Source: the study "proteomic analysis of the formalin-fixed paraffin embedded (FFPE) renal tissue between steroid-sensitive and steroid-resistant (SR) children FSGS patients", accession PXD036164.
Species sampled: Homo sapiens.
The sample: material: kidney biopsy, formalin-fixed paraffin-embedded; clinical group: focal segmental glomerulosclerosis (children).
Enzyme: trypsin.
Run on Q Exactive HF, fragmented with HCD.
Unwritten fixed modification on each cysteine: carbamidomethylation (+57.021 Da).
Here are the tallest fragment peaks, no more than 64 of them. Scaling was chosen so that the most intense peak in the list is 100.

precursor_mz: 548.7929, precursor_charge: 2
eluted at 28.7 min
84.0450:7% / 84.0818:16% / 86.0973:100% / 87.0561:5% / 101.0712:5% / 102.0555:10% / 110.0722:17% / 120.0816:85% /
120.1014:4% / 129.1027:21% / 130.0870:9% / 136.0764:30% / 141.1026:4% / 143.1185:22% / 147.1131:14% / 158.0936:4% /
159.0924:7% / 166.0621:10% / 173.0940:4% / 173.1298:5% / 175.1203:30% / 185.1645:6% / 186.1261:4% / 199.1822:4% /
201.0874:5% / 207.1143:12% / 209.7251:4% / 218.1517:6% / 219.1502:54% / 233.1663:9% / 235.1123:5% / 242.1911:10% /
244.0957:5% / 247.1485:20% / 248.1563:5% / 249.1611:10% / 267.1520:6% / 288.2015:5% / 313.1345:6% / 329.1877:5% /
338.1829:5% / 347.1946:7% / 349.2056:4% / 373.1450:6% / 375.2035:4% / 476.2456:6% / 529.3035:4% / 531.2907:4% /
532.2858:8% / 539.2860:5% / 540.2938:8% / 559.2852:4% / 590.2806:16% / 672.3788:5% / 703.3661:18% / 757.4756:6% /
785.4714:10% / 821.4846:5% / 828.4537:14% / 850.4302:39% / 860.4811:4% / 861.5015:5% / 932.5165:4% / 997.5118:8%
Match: VFFINEEAK, probability 0.99
Modified residues: none
Elemental formula: C52H77N11O15
Calculated monoisotopic mass: 1095.5601 Da
Mass error: +10.2 ppm
Bond coverage: 8 of 8
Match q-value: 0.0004
Taxon: Homo sapiens
Matched peaks: {"84.0450": "immonium E-18", "84.0818": "immonium K-17", "86.0973": "immonium L/I", "87.0561": "immonium N", "102.0555": "immonium E", "120.0816": "immonium F", "129.1027": "y1-18", "130.0870": "y1-17", "147.1131": "y1", "173.0940": "internal EA-28", "201.0874": "internal EA", "218.1517": "y2", "219.1502": "a2", "244.0957": "internal NE", "247.1485": "b2", "329.1877": "y3-18", "347.1946": "y3", "375.2035": "internal FIN", "476.2456": "y4", "590.2806": "y5", "703.3661": "y6", "850.4302": "y7", "997.5118": "y8"}